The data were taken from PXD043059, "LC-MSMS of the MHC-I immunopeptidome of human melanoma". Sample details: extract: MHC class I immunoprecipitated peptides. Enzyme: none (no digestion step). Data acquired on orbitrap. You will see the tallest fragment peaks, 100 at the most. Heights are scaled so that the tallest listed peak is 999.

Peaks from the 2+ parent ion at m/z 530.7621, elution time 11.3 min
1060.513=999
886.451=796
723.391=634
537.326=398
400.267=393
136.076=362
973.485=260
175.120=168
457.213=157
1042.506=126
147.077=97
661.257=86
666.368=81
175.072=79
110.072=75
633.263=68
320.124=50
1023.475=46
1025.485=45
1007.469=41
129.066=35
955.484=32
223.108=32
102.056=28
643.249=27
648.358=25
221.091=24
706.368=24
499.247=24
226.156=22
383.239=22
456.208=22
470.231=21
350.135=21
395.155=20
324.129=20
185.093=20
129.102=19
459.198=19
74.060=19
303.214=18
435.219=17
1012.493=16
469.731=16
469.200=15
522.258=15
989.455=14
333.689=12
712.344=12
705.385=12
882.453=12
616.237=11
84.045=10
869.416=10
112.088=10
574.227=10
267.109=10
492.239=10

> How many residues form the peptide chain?
9 residues in total.

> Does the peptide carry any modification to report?
No modification to report.

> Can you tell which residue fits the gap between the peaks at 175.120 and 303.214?
Gap: 128.094 | Match: lysine (K) | Residue mass: 128.095

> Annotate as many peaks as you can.
175.12 = y1; 303.21 = y2; 400.27 = y3; 537.33 = y4; 666.37 = y5; 333.69 = y5²⁺; 723.39 = y6; 886.45 = y7; 973.49 = y8; 175.07 = b2; 395.16 = b4; 661.26 = b6; 383.24 = y3-NH3; 648.36 = y5-H2O; 705.39 = y6-H2O; 706.37 = y6-NH3; 435.22 = y7-NH3²⁺; 955.48 = y8-H2O; 320.12 = b3-H2O; 643.25 = b6-H2O; 147.08 = a2; 633.26 = a6; 1060.51 = precursor; 221.09 = int(YG); 226.16 = int(PK); 267.11 = int(EH); 324.13 = int(GEH); 350.14 = int(YGE); 84.05 = immonium E-H2O; 102.06 = immonium E; 110.07 = immonium H; 112.09 = immonium R-NH3; 136.08 = immonium Y

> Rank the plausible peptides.
SSYGEHPKR 99%